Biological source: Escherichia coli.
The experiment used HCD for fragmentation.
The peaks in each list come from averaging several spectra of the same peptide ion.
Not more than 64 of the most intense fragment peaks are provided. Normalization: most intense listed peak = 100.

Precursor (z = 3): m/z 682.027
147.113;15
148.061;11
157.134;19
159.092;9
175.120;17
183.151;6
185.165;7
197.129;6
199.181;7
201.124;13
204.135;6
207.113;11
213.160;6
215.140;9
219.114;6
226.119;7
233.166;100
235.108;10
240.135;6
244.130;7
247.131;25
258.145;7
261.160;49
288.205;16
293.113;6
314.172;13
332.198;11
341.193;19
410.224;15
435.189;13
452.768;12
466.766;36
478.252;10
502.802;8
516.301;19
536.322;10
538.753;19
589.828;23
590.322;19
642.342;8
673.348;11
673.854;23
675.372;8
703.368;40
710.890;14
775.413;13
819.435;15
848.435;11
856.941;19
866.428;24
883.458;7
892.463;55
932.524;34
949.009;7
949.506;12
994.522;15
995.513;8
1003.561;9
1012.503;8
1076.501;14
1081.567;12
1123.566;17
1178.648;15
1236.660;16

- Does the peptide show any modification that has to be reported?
  No, nothing to report.

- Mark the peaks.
  147.113 y1 +K
204.135 y2 +G
341.193 y3 +H
478.252 y4 +H
703.368 y6 +PQ
866.428 y7 +Y
994.522 y8 +K
1123.566 y9 +E
1236.660 y10 +L
675.372 y11 2+ +L
710.890 y12 2+ +A
775.413 y13 2+ +E
856.941 y14 2+ +Y
892.463 y15 2+ +A
949.009 y16 2+ +L
261.160 b2 +FL
332.198 b3 +A
1178.648 b10
589.828 b10 2+
848.435 y14-NH3 2+
883.458 y15-H2O 2+
233.166 a2
207.113 internal-AY-CO
226.119 internal-PQ
235.108 internal-AY
240.135 internal-EK-H2O
258.145 internal-EK
293.113 internal-YE
314.172 internal-EAL
435.189 internal-AYEA
590.322 b10 2+ isotope
949.506 y16 2+ isotope
995.513 y8 isotope

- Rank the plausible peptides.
  FLAYEALLEKYPQHHGK
How sure: very high, 99%

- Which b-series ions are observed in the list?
  b2, b3 and b10.

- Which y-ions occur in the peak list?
  y1, y2, y3, y4, y6, y7, y8, y9, y10, y11, y12, y13, y14, y15 and y16.